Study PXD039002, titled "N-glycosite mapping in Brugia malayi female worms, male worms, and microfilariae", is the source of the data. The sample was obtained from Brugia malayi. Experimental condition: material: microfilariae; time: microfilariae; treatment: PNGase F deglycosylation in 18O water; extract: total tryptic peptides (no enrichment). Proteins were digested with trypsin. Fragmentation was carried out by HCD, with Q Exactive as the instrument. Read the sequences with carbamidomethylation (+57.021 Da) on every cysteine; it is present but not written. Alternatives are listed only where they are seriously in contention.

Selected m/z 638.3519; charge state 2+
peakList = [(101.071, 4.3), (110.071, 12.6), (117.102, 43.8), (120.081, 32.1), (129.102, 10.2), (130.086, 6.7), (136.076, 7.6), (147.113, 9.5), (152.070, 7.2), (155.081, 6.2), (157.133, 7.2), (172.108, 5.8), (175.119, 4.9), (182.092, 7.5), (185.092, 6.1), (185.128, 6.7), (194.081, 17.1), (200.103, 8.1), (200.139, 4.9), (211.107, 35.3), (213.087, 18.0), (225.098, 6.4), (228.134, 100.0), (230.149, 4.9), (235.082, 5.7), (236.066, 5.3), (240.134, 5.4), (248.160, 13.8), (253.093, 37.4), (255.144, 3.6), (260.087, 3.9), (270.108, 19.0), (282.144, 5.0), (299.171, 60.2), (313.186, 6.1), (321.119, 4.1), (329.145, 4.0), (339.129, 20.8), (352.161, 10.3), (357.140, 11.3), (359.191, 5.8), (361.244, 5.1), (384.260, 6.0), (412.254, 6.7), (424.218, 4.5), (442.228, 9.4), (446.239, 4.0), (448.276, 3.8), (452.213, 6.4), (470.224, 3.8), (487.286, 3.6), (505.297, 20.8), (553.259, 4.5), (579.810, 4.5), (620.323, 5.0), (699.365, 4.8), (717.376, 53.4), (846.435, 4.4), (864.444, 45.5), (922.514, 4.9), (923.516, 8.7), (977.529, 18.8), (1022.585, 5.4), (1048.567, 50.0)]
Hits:
  VQAIFPDGSLTK	99%
Modifications: none | Formula: C58H94N14O18 | Monoisotopic mass: 1274.6871 Da | Matched intensity: 71% | Cleavages seen: 10 of 11 | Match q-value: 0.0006 | Order taken from the database: V1-Q2
Peak assignments: 228.134: b2, 299.171: b3, 717.376: y7, 1048.567: y10, 864.444: y8, 211.107: b2-17, 120.081: immonium F, 505.297: y5, 270.108: internal PDG, 977.529: y9, 213.087: internal PD, 248.160: y2, 357.140: internal PDGS, 129.102: y1-18, 147.113: y1, 200.103: internal QA, 157.133: internal AI-28, 412.254: b4, 185.128: internal AI, 130.086: y1-17, 313.186: internal QAI, 185.092: internal PD-28, 384.260: a4, 359.191: y7^2, 172.108: internal QA-28, 361.244: y3, 282.144: b3-17, 620.323: y6, 230.149: y2-18, 200.139: a2, 699.365: y7-18, 579.810: y11-18^2, 846.435: y8-18, 101.071: immonium Q, 260.087: internal DGS, 470.224: internal PDGSL, 448.276: y4, 487.286: y5-18